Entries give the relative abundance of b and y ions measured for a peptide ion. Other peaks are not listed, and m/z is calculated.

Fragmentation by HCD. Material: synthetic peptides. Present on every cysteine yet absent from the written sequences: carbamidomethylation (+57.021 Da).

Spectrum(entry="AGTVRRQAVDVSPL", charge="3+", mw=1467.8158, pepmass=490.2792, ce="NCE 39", ions={129.066: (9, "b2"), 229.155: (416, "y2"), 230.114: (15, "b3"), 316.187: (11, "y3"), 321.196: (14, "b6 2+"), 329.182: (4, "b4"), 385.225: (11, "b7 2+"), 420.744: (21, "b8 2+"), 470.278: (26, "b9 2+"), 485.283: (8, "b5"), 527.791: (999, "b10 2+"), 577.325: (88, "b11 2+"), 620.841: (125, "b12 2+"), 641.384: (9, "b6"), 939.548: (3, "b9")})

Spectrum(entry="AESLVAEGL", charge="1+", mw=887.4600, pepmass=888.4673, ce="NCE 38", ions={132.102: (80, "y1"), 189.123: (94, "y2"), 201.087: (981, "b2"), 288.119: (999, "b3"), 318.166: (44, "y3"), 389.203: (21, "y4"), 401.203: (121, "b4")})

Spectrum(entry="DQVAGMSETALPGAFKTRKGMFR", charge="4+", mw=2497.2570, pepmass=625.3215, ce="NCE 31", ions={175.119: (41, "y1"), 244.093: (679, "b2"), 322.187: (3, "y2"), 343.161: (169, "b3"), 414.198: (31, "b4"), 433.577: (8, "y11 3+"), 448.250: (4, "y7 2+"), 465.927: (178, "y12 3+"), 471.220: (14, "b5"), 503.622: (14, "y13 3+"), 510.249: (7, "y4"), 512.298: (8, "y8 2+"), 527.301: (4, "y14 3+"), 560.984: (10, "y15 3+"), 585.832: (15, "y9 2+"), 602.260: (20, "b6"), 603.998: (15, "y16 3+"), 621.350: (22, "y10 2+"), 633.009: (31, "y17 3+"), 638.344: (8, "y5"), 649.861: (68, "y11 2+"), 676.689: (14, "y18 3+"), 695.696: (33, "y19 3+"), 698.388: (999, "y12 2+"), 719.375: (37, "y20 3+"), 752.398: (13, "y21 3+"), 754.930: (165, "y13 2+"), 790.448: (166, "y14 2+"), 802.393: (17, "b16 2+"), 840.972: (200, "y15 2+"), 905.493: (88, "y16 2+"), 919.383: (4, "b9"), 949.009: (165, "y17 2+"), 990.420: (7, "b10"), 1014.530: (12, "y18 2+"), 1043.040: (31, "y19 2+"), 1078.559: (9, "y20 2+")})

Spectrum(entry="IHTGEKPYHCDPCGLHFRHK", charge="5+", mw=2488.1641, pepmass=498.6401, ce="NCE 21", ions={147.113: (60, "y1"), 251.150: (228, "b2"), 333.682: (23, "b6 2+"), 352.198: (30, "b3"), 355.182: (113, "b9 3+"), 362.704: (36, "y5 2+"), 384.535: (168, "y9 3+"), 408.526: (33, "b10 3+"), 422.877: (18, "y10 3+"), 446.868: (999, "b11 3+"), 447.756: (71, "y7 2+"), 463.740: (17, "b8 2+"), 476.220: (363, "y11 3+"), 479.219: (16, "b12 3+"), 521.907: (21, "y12 3+"), 527.772: (32, "y8 2+"), 532.270: (92, "b9 2+"), 538.262: (110, "b5"), 576.298: (821, "y9 2+"), 587.341: (42, "y4"), 608.612: (322, "y14 3+"), 633.812: (49, "y10 2+"), 666.357: (32, "b6"), 669.798: (76, "b11 2+"), 713.827: (82, "y11 2+")})

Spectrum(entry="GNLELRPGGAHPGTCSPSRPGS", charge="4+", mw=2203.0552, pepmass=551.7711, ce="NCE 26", ions={172.072: (365, "b2"), 260.124: (15, "y3"), 285.156: (75, "b3"), 300.659: (134, "y6 2+"), 342.195: (20, "b6 2+"), 344.175: (11, "y7 2+"), 414.198: (24, "b4"), 416.225: (9, "y4"), 474.714: (7, "y9 2+"), 503.257: (48, "y5"), 507.900: (40, "y16 3+"), 551.751: (550, "y11 2+"), 559.934: (114, "y17 3+"), 597.629: (987, "y18 3+"), 600.310: (346, "y6"), 600.318: (346, "b12 2+"), 620.280: (11, "y12 2+"), 640.643: (970, "y19 3+"), 678.338: (999, "y20 3+"), 679.352: (245, "b14 2+"), 683.383: (11, "b6"), 684.310: (7, "y14 2+"), 687.342: (62, "y7"), 712.820: (10, "y15 2+"), 759.368: (13, "b15 2+"), 761.347: (173, "y16 2+"), 802.884: (15, "b16 2+"), 847.373: (17, "y8"), 948.420: (15, "y9"), 965.516: (9, "b10"), 1005.442: (12, "y10"), 1102.495: (27, "y11")})

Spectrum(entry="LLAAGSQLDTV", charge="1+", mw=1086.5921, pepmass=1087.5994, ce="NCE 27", ions={219.134: (40, "y2"), 227.175: (168, "b2"), 298.213: (273, "b3"), 334.161: (24, "y3"), 369.250: (193, "b4"), 426.271: (196, "b5"), 447.245: (83, "y4"), 513.303: (221, "b6"), 575.304: (264, "y5"), 641.362: (999, "b7"), 662.336: (99, "y6"), 719.357: (161, "y7"), 754.446: (722, "b8"), 790.394: (414, "y8"), 861.431: (408, "y9"), 869.473: (654, "b9"), 970.520: (357, "b10"), 974.515: (55, "y10")})

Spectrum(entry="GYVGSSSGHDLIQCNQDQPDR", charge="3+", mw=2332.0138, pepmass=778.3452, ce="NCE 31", ions={175.119: (359, "y1"), 194.103: (145, "y3 2+"), 221.092: (999, "b2"), 290.146: (42, "y2"), 320.160: (190, "b3"), 377.182: (57, "b4"), 387.199: (850, "y3"), 464.214: (35, "b5"), 515.257: (580, "y4"), 530.738: (28, "b11 2+"), 580.741: (46, "y9 2+"), 630.284: (330, "y5"), 758.343: (223, "y6"), 819.868: (75, "y13 2+"), 848.379: (77, "y14 2+"), 872.386: (339, "y7"), 891.895: (72, "y15 2+"), 935.411: (114, "y16 2+"), 947.385: (101, "b10"), 978.927: (157, "y17 2+"), 1007.438: (735, "y18 2+"), 1032.416: (418, "y8"), 1056.972: (241, "y19 2+"), 1060.469: (211, "b11"), 1160.475: (391, "y9"), 1173.553: (205, "b12"), 1273.559: (152, "y10"), 1301.612: (77, "b13"), 1386.643: (102, "y11"), 1501.670: (114, "y12")})

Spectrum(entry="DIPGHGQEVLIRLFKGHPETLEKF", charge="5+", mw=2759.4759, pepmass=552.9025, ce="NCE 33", ions={166.086: (999, "y1"), 229.118: (558, "b2"), 294.181: (354, "y2"), 326.171: (22, "b3"), 353.169: (34, "b7 2+"), 423.224: (142, "y3"), 432.229: (672, "y7 2+"), 500.759: (18, "y8 2+"), 525.960: (6, "b14 3+"), 534.631: (6, "y13 3+"), 536.308: (25, "y4"), 572.326: (21, "y14 3+"), 633.351: (49, "b17 3+"), 637.356: (84, "y5"), 643.044: (38, "y16 3+"), 665.702: (13, "b18 3+"), 686.058: (16, "y17 3+"), 723.393: (19, "y12 2+"), 728.744: (21, "y18 3+"), 742.399: (51, "b20 3+"), 747.751: (364, "y19 3+"), 766.398: (31, "y6"), 793.438: (44, "y20 3+"), 801.444: (16, "y13 2+"), 812.445: (47, "y21 3+"), 863.451: (93, "y7"), 882.490: (20, "y23 3+"), 1121.123: (21, "y19 2+")})